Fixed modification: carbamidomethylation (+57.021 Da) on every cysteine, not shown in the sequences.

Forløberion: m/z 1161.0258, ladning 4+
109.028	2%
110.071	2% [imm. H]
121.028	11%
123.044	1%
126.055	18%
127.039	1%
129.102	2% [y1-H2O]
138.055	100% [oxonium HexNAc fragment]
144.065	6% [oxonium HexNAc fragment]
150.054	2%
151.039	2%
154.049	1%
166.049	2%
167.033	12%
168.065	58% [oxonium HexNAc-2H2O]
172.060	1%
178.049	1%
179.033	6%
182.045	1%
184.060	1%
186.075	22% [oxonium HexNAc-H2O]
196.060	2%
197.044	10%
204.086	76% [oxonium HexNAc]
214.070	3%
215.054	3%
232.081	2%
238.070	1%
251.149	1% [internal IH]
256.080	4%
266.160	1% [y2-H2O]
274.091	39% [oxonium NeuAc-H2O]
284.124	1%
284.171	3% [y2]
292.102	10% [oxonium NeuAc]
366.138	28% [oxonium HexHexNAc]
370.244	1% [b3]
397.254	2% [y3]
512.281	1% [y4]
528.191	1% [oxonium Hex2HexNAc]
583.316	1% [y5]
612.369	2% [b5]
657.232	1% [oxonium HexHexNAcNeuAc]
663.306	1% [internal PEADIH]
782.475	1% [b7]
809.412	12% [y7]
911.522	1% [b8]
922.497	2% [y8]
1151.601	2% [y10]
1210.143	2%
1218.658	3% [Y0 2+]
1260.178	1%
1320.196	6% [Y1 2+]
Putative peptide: KQILEGLEFN[+2204.7724]LTQIPEADIHK
How sure: 0.90
Close rivals: nothing close
Formula: C194H314N34O95
Mass error: -0.9 ppm
Backbone bonds with an ion: 11 of 20
Precursor neutral mass: 4640.074 Da
Residues the ladder does not order: K1-I3, L4-E5, G6-L7, F9-L11, T12-Q13, P15-E16, H20-K21

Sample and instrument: The specimen is from Rattus norvegicus. Recorded for this sample: method: nanoLC-MS/MS, data-dependent acquisition, label-free. Digestion protease: trypsin.